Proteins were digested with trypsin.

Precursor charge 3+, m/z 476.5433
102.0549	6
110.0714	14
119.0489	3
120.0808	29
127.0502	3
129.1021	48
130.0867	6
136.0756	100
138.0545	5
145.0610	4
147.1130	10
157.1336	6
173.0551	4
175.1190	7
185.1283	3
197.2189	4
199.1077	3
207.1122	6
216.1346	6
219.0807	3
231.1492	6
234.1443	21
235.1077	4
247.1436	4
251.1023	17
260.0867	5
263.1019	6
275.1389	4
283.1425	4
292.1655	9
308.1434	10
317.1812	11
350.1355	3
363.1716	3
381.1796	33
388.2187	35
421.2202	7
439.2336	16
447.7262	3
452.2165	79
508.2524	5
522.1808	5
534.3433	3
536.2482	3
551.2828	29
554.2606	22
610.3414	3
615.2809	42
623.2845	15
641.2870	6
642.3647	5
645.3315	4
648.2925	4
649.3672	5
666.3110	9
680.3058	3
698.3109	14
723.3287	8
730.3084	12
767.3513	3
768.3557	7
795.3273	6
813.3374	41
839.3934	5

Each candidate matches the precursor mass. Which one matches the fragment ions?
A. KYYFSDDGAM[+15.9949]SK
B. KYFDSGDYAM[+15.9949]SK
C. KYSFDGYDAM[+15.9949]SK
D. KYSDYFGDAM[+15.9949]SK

Candidate B, KYFDSGDYAM[+15.9949]SK. b and y ions with a match: 5 for A, 13 for B, 8 for C and 5 for D.

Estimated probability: 0.99
Fragment assignments:
Imm-Y	136.0756
y(4)+	452.2165
y(1)-H2O+	129.1021
y(5)+	615.2809
b(7)+	813.3374
y(4)-CH4SO+	388.2187
y(3)+	381.1796
y(5)-CH4SO+	551.2828
Imm-F	120.0808
b(4)+	554.2606
y(2)+	234.1443
b(3)+	439.2336
b(5)-H2O+	623.2845
b(6)+	698.3109
y(6)+	730.3084
y(3)-CH4SO+	317.1812
y(5)++	308.1434
y(1)+	147.1130
y(6)-CH4SO+	666.3110
b(2)+	292.1655
y(7)-CH4SO+	723.3287
b(3)-H2O+	421.2202
b(7)-H2O+	795.3273
y(2)-H2O+	216.1346
y(1)-NH3+	130.0867
internal YA-CO	207.1122
internal FD	263.1019
b(5)+	641.2870
internal DSG	260.0867
b(2)-NH3+	275.1389
internal SG	145.0610
internal GD	173.0551
internal YA	235.1077
internal SG-H2O	127.0502
internal FDS	350.1355
b(6)-H2O+	680.3058
internal AM[+15.9949]	219.0807
b(4)-H2O+	536.2482
y(3)-H2O+	363.1716